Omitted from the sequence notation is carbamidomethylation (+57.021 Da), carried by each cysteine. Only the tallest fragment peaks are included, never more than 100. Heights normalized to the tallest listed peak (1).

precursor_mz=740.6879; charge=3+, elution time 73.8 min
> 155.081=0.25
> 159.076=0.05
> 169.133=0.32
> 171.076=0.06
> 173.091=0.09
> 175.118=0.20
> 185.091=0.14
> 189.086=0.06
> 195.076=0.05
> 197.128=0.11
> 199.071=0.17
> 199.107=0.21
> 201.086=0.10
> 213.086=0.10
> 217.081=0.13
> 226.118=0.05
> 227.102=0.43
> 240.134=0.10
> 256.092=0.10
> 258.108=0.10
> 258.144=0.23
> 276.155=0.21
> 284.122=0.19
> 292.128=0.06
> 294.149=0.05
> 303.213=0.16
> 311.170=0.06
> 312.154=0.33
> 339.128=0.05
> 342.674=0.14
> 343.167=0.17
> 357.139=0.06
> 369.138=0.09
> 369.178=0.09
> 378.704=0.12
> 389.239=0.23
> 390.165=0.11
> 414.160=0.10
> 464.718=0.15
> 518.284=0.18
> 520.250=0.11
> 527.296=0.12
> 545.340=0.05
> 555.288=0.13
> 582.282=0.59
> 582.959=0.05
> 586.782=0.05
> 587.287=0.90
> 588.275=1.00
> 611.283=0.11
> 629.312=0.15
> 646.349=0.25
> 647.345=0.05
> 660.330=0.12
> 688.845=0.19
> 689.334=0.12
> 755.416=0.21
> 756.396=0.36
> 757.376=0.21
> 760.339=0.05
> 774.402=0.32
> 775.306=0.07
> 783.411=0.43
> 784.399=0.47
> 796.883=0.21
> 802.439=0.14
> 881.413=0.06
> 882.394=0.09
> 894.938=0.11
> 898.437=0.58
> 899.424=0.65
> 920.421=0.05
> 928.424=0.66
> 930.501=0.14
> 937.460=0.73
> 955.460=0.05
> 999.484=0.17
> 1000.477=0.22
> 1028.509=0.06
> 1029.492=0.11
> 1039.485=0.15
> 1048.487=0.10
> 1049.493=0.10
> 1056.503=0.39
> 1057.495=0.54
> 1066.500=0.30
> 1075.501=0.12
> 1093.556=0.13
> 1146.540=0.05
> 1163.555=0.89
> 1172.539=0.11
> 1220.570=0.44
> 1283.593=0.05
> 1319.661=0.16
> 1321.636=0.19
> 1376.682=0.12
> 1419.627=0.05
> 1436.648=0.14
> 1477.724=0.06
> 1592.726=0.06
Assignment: RQ[Deamidated]TSGGPVDTGPEYQQELEK
Confidence: 90%
Theoretical neutral mass: 2219.0342 Da | Intensity explained: 62%
Matched peaks: 155.081 (internal GP) | 159.076 (internal TG) | 169.133 (internal PV-CO) | 171.076 (internal TS-H2O) | 189.086 (internal TS) | 197.128 (internal PV) | 199.071 (internal DT-H2O) | 199.107 (internal PE-CO) | 217.081 (internal DT) | 227.102 (internal PE) | 258.108 (internal QE) | 258.144 (y2-H2O) | 276.155 (y2) | 284.122 (internal GPE) | 292.128 (internal YQ) | 311.170 (internal GGPV) | 312.154 (internal PVD) | 343.167 (b7++) | 369.178 (internal GPVD) | 378.704 (y6-H2O++) | 389.239 (y3) | 390.165 (internal PEY) | 518.284 (y4) | 520.250 (b11-H2O++) | 582.282 (y9++) | 588.275 (b6) | 629.312 (y5-NH3) | 646.349 (y5) | 756.396 (y6-H2O) | 757.376 (y6-NH3) | 774.402 (y6) | 784.399 (b8) | 881.413 (b9-H2O) | 882.394 (b9-NH3) | 899.424 (b9) | 920.421 (y7-NH3) | 937.460 (y7) | 1000.477 (b10) | 1029.492 (a11) | 1039.485 (b11-H2O) | 1048.487 (y8-H2O) | 1049.493 (y8-NH3) | 1057.495 (b11) | 1066.500 (y8) | 1146.540 (y9-NH3) | 1163.555 (y9) | 1220.570 (y10) | 1283.593 (b13) | 1321.636 (y11) | 1419.627 (y12-NH3) | 1436.648 (y12)

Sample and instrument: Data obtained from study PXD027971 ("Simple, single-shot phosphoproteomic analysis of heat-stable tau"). The study's record names Macaca mulatta and Rattus norvegicus. Recorded for this sample: material: dorsolateral prefrontal cortex; time: 15.5 years of age; age group: young; extract: heat-stable fraction, total lysate (unenriched). Enzymatic digestion was performed using trypsin. Tandem mass spectra were obtained on Q Exactive.